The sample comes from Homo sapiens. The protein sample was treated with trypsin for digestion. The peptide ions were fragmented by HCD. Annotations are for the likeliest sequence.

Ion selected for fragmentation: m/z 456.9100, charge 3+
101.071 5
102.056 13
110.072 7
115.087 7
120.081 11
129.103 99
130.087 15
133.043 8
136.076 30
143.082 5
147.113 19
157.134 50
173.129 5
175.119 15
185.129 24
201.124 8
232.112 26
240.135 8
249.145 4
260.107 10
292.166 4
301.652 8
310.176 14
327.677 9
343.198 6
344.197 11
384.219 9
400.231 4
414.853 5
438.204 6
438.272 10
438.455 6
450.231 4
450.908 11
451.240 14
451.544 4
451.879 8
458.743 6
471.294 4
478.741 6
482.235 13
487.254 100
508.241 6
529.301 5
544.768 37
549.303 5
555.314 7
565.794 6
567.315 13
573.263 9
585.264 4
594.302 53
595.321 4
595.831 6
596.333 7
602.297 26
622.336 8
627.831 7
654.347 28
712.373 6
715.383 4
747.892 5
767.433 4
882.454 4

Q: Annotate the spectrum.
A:
m/z 147.113: y1 +K
m/z 310.176: y2 +Y
m/z 438.272: y3 +K
m/z 567.315: y4 +E
m/z 654.347: y5 +S
m/z 327.677: y5^2
m/z 767.433: y6 +L
m/z 384.219: y6^2
m/z 882.454: y7 +D
m/z 555.314: y9^2 +KV
m/z 260.107: b2 +C(cam)V
m/z 602.297: b5 +KVD
m/z 301.652: b5^2
m/z 715.383: b6 +L
m/z 129.103: y1-H2O
m/z 130.087: y1-NH3
m/z 292.166: y2-H2O
m/z 549.303: y4-H2O
m/z 596.333: y10-NH3^2
m/z 133.043: a1
m/z 232.112: a2
m/z 450.908: parent-H2O^3
m/z 451.240: parent-NH3^3
m/z 343.198: internal KVD
m/z 508.241: internal SEKY
m/z 102.056: imm(E)
m/z 136.076: imm(Y)

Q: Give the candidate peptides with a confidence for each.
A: C(cam)VKVDLSEKYK
Estimated confidence: very high